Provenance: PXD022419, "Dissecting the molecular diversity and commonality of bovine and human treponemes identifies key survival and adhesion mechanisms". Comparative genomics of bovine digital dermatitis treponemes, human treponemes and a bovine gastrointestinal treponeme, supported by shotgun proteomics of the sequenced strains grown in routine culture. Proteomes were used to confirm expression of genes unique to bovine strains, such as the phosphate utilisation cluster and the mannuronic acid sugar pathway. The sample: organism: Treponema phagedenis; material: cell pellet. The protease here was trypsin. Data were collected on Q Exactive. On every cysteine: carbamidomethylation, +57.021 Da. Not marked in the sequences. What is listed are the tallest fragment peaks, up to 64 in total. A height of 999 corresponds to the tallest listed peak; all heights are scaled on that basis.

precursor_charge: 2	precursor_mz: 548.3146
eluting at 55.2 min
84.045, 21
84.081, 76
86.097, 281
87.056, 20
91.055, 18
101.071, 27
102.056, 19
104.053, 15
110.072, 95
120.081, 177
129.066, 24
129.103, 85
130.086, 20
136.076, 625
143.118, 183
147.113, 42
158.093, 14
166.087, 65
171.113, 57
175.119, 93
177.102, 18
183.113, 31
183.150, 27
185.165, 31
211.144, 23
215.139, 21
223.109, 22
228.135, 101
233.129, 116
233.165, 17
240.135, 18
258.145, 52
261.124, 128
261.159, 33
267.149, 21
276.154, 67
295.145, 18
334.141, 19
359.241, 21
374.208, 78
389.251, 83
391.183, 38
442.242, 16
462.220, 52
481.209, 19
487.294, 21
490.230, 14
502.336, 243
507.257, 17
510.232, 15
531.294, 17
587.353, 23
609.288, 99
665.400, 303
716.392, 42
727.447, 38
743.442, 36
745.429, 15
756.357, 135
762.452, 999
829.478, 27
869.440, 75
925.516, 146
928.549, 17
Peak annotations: 175.12 y1 +R; 389.25 y3 +LT; 502.34 y4 +I; 665.40 y5 +Y; 762.45 y6 +P; 925.52 y7 +Y; 171.11 b2 +GI; 158.09 y1-NH3; 745.43 y6-NH3; 143.12 a2; 215.14 int(LT); 233.13 int(YP-CO); 261.12 int(YP); 374.21 int(IYP); 487.29 int(PYIL); 86.10 Imm-L/I; 136.08 Imm-Y
Top hit: GIYPYILTR - 99%
Modified residues: none; Chemical formula: C53H82N12O13; Monoisotopic mass: 1094.6124 Da; Mass error: +2.0 ppm; Share of listed intensity explained: 64%; Bonds covered: 6 of 8; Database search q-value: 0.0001; Residues the ladder does not order: G1-I2, L7-T8
Likely interfering peptide: GAVLFFADEK, 2+, precursor 548.79. Ions: 129.07 b2; 147.11 y1; 228.14 b3; 276.15 y2; 391.18 y3; 462.22 y4; 609.29 y5; 756.36 y6; 869.44 y7